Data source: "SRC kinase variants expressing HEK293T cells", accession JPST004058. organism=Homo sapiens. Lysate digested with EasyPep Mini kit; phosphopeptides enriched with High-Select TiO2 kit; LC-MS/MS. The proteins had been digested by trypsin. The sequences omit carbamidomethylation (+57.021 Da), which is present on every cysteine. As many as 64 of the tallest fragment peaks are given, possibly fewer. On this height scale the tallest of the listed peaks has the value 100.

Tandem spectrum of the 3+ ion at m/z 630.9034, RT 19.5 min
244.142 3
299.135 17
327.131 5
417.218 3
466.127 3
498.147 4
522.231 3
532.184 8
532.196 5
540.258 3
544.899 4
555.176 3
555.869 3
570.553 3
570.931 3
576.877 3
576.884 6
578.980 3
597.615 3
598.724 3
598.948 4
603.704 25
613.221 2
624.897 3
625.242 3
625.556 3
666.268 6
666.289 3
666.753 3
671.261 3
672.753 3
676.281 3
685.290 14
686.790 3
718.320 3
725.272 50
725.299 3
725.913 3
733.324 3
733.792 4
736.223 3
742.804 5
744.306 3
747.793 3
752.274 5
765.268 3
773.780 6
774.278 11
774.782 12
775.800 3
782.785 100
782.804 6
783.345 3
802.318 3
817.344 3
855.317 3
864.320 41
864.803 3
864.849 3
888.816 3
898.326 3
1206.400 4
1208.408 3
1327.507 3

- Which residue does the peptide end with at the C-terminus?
  That is arginine (R).

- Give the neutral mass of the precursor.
  From (m/z − 1.00728) × 3 we get 1889.688 Da.

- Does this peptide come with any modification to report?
  Yes, the peptide is modified: phosphorylation on Y9 and phosphorylation on Y13.

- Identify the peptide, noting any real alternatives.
  YYDSRPGGY(ph)GYGY(ph)GR
Conf.: highly likely
Could also be: YYDSRPGGY(ph)GY(ph)GYGR [less likely]

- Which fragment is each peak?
  532.20  y4
752.27  y6
498.15  y7++
555.18  y9++
1206.40  y10
603.70  y10++
725.27  y12++
782.79  y13++
864.32  y14++
327.13  b2
685.29  b5
598.72  b10++
773.78  y13-H2O++
774.28  y13-NH3++
855.32  y14-H2O++
671.26  b11-H2O++
299.14  a2
624.90  prec-H2O+++
244.14  internal SR
522.23  internal YDSR
774.78  y13-NH3++ M+1

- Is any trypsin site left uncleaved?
  No, none.

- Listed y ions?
  y4, y6, y7, y9, y10, y12, y13 and y14.